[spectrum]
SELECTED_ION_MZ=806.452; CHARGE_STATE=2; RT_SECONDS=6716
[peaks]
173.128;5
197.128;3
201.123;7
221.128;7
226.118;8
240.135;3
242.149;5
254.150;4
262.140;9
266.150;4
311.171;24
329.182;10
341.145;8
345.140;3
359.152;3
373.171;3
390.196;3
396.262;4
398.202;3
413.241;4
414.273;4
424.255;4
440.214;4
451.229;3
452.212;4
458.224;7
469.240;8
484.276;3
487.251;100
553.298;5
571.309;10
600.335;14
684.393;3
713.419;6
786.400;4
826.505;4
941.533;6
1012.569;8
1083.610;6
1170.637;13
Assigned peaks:
262.14: y_2 +DK
390.20: y_3 +Q
487.25: y_4 +P
713.42: y_6 +II
826.51: y_7 +I
941.53: y_8 +D
1083.61: y_10 +AA
1170.64: y_11 +S
242.15: b_3 +AGI
329.18: b_4 +S
600.34: b_7 +ISA
786.40: b_9 +AD
1012.57: b_11 +II
373.17: y_3-17
469.24: y_4-18
311.17: b_4-18
424.26: b_5-18
173.13: internal IS-28
201.12: internal IS
226.12: internal PQ
341.15: internal PQD
345.14: internal SAAD
413.24: internal ADII
Best match: AGISISAADIIIPQDK - 99%
Modified residues: none
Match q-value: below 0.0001
Protein's organism: Helicobacter cinaedi

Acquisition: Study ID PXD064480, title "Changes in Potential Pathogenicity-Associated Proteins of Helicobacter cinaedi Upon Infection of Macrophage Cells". Species sampled: Helicobacter cinaedi CCUG 18818 = ATCC BAA-847. Sample details: strain: ATCC BAA-847. The protein sample was treated with trypsin for digestion. The mass spectrometer was Q Exactive HF.